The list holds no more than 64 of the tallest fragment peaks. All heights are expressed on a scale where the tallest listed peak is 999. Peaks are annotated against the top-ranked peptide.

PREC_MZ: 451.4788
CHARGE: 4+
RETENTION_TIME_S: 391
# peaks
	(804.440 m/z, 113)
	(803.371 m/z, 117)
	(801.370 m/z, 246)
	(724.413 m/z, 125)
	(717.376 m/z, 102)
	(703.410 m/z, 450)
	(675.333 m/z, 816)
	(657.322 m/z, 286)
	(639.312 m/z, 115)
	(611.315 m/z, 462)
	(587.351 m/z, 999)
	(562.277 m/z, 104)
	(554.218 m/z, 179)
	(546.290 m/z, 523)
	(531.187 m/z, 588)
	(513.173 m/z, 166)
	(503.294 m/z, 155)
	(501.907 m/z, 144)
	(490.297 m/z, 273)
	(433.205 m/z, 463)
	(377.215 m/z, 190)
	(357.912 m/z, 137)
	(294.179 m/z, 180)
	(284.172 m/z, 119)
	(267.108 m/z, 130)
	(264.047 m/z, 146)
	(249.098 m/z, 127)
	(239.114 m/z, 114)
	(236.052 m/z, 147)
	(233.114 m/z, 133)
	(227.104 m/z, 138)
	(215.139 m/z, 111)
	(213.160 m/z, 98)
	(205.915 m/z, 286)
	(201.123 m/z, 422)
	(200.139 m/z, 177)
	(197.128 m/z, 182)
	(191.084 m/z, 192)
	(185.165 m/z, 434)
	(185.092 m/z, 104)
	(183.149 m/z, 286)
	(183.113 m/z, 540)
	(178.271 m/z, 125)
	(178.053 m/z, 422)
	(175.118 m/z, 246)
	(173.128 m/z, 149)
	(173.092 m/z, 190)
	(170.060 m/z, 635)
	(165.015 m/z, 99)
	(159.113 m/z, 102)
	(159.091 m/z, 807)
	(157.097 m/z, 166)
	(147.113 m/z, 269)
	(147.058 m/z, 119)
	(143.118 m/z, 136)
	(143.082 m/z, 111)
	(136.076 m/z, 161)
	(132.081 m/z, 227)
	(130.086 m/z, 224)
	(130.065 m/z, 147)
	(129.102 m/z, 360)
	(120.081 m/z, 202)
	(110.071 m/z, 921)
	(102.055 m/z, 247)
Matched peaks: imm(E) at 102.055, imm(H) at 110.071, y1 at 175.118, a2 at 185.165, b2 at 213.160, y5(2+) at 294.179, y3 at 377.215, y4 at 490.297, y12(3+) at 501.907, internal HQC[+57.0215]Q at 554.218, y9-17(2+) at 562.277, y5 at 587.351, y10(2+) at 639.312, y6 at 724.413
Putative peptide: LVSPEHQC[+57.0215]QHPLTTR
Est. probability: 0.99
Chemical formula: C76H123N25O24S | Error: -1.8 ppm | Bond coverage: 8 of 14 | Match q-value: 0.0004 | Order not fixed by the main ion series: L1-V2, P4-E5, H6-Q9

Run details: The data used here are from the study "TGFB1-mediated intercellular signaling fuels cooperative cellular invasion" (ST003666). Organism: Homo sapiens. The sample: material: conditioned medium; strain: leader subpopulation. Peptides were produced with trypsin as the protease. Setup: Thermo Orbitrap Fusion Lumos Tribrid, HCD.